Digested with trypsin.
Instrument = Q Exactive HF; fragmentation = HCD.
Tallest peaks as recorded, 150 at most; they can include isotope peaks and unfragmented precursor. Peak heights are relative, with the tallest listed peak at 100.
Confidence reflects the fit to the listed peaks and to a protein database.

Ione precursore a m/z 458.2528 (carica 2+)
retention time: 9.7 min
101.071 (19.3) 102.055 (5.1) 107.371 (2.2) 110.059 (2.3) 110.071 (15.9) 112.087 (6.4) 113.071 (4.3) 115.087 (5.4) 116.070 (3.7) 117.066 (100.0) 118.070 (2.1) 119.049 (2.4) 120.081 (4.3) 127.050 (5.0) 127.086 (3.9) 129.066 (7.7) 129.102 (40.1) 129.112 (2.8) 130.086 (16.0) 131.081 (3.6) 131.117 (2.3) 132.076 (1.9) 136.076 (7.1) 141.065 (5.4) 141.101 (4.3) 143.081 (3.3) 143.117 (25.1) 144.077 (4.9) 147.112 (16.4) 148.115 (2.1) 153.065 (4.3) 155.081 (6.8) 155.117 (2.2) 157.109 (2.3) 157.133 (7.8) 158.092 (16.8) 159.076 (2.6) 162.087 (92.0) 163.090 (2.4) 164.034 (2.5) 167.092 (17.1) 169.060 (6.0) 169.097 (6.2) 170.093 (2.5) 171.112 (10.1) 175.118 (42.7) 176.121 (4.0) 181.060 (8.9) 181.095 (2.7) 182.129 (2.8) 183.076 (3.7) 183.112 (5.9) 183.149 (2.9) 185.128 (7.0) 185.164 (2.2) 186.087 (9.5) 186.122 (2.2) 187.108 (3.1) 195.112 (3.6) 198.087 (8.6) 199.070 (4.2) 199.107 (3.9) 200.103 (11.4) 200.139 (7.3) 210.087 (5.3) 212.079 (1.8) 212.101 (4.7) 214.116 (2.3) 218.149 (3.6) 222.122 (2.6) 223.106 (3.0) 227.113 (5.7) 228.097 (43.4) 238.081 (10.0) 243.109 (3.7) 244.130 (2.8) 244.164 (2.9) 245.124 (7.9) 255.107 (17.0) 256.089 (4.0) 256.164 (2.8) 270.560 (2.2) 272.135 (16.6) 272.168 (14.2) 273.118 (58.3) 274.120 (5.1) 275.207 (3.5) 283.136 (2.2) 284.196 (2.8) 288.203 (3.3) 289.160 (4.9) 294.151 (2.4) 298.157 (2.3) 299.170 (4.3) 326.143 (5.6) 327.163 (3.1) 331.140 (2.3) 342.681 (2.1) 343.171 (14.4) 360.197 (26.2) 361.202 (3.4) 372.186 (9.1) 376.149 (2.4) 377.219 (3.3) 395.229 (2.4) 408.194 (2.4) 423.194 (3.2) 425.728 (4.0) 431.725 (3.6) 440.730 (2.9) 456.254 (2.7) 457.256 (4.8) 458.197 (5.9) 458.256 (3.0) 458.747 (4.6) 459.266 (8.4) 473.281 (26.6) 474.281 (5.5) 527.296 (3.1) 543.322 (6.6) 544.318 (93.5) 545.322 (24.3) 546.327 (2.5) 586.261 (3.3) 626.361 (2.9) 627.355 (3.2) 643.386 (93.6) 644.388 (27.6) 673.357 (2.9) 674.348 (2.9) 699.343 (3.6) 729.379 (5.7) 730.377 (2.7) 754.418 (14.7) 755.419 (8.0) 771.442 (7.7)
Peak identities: y1 (175.12); y2 (289.16); y3 (360.20); y4 (473.28); y5 (544.32); y6 (643.39); y7 (771.44); b2 (273.12); b3 (372.19); y1-H2O (157.11); y1-NH3 (158.09); y2-NH3 (272.14); y3-NH3 (343.17); y4-NH3 (456.25); y5-NH3 (527.30); y6-NH3 (626.36); y7-NH3 (754.42); b2-H2O (255.11); b2-NH3 (256.09); a1 (117.07); a2 (245.12); int. VA-CO (143.12); int. AI-CO (157.13); int. VA (171.11); int. AI (185.13); int. AN (186.09); int. AIA (256.16); int. VAI (284.20); int. QVA (299.17); Imm-Q (101.07); Imm-R-NH3 (112.09); Imm-R (129.11); a1 iso1 (118.07); y1 iso1 (176.12); b2 iso1 (274.12); y3 iso1 (361.20); y4 iso1 (474.28); y5 iso1 (545.32); y5 iso2 (546.33); y6 iso1 (644.39); y7-NH3 iso1 (755.42)
Top candidate: (cam)-SQVAIANR
Reliability: 90%
Runners-up: none close
PTMs: carbamidomethylation on the N-terminus; Calculated mass: 914.4934 Da; Explained intensity: 55%; Observed mass: 914.491 Da; Order not fixed by the main ion series: none